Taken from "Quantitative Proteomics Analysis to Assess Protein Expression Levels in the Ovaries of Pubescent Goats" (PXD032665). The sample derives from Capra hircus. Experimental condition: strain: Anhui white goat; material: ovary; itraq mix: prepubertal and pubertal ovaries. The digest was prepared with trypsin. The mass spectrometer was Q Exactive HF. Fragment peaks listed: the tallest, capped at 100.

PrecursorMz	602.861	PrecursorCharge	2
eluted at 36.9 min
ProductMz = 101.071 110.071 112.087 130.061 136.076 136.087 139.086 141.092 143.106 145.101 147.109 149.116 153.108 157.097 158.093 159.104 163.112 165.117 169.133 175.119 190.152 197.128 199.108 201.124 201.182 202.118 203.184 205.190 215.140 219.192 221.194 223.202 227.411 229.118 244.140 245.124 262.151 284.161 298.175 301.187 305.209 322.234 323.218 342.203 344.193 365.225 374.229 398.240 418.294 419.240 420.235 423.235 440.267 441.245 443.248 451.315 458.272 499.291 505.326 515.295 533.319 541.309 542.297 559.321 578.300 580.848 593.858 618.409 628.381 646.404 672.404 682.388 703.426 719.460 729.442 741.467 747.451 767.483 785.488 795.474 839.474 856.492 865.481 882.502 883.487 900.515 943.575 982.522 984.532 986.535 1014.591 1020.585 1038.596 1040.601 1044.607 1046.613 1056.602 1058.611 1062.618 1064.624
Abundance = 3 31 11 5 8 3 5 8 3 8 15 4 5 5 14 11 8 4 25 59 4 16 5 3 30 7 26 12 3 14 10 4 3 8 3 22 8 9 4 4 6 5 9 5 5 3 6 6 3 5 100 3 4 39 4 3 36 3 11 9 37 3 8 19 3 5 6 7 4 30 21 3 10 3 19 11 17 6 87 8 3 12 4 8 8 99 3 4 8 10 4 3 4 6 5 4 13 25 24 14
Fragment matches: 112.087 (immonium R-NH3), 158.093 (y1-NH3), 169.133 (int(PV-CO)), 175.119 (y1), 197.128 (int(PV)), 199.108 (int(TP)), 215.140 (int(LT)), 244.140 (y2-H2O), 245.124 (y2-NH3), 262.151 (y2), 284.161 (int(PVS)), 298.175 (int(TPV)), 344.193 (y3-NH3), 420.235 (b1), 440.267 (y4-H2O), 441.245 (y4-NH3), 458.272 (y4), 505.326 (a2), 533.319 (b2), 541.309 (y5-H2O), 542.297 (y5-NH3), 559.321 (y5), 593.858 (p-H2O^2+), 618.409 (a3), 646.404 (b3), 672.404 (y6), 719.460 (a4), 729.442 (b4-H2O), 747.451 (b4), 767.483 (y7-H2O), 785.488 (y7), 943.575 (b6)
Peptide matches: {"(itraq8)-DLLTPVSR": "99%"}
Monoisotopic mass: 1203.7130 Da
Cleavages seen: 6 of 7
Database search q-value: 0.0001
Observed mass: 1203.707 Da
Residues whose order the peaks leave open: P5-V6